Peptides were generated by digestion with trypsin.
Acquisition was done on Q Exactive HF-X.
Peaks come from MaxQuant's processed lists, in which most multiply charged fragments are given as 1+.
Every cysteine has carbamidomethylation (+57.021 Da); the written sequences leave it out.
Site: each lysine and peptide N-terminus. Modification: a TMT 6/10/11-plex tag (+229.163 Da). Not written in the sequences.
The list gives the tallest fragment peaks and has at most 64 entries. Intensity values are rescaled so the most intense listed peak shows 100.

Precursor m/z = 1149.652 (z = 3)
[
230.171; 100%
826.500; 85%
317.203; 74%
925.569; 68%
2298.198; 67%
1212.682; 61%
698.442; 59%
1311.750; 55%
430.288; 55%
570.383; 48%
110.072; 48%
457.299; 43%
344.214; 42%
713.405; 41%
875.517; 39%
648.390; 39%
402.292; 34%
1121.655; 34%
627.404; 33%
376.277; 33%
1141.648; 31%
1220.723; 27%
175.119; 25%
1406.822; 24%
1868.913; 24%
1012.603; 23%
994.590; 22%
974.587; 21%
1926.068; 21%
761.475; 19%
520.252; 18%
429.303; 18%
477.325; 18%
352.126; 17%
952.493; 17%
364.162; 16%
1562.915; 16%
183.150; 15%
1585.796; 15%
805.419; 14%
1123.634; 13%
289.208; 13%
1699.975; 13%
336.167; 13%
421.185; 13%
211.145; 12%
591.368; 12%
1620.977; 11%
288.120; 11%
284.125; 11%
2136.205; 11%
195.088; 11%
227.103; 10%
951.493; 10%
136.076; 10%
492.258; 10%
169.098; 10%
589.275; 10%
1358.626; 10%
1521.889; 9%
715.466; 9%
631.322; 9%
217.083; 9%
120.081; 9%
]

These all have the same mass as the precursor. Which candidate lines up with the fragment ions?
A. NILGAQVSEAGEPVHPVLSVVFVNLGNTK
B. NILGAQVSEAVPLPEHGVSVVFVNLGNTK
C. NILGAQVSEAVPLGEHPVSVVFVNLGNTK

Option: B; peptide: NILGAQVSEAVPLPEHGVSVVFVNLGNTK. Matched b and y ions: 20 for A, 26 for B and 24 for C.

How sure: almost certain
Fragment annotation:
m/z 376.277: y1 +K
m/z 477.325: y2 +T
m/z 591.368: y3 +N
m/z 648.390: y4 +G
m/z 761.475: y5 +L
m/z 875.517: y6 +N
m/z 974.587: y7 +V
m/z 1121.655: y8 +F
m/z 1220.723: y9 +V
m/z 1406.822: y11 +SV
m/z 1562.915: y13 +GV
m/z 1699.975: y14 +H
m/z 1926.068: y16 +PE
m/z 2136.205: y18 +PL
m/z 344.214: b1 +N
m/z 457.299: b2 +I
m/z 570.383: b3 +L
m/z 627.404: b4 +G
m/z 698.442: b5 +A
m/z 826.500: b6 +Q
m/z 925.569: b7 +V
m/z 1012.603: b8 +S
m/z 1141.648: b9 +E
m/z 1212.682: b10 +A
m/z 1311.750: b11 +V
m/z 1521.889: b13 +PL
m/z 994.590: b8-H2O
m/z 1123.634: b9-H2O
m/z 429.303: a2
m/z 183.150: int PL-CO
m/z 195.088: int HG
m/z 211.145: int PL
m/z 217.083: int SE
m/z 227.103: int PE
m/z 288.120: int SEA
m/z 364.162: int PEH
m/z 421.185: int PEHG
m/z 520.252: int PEHGV
m/z 631.322: int PLPEHG
m/z 110.072: Imm-H
m/z 120.081: Imm-F
m/z 230.171: cleaved tag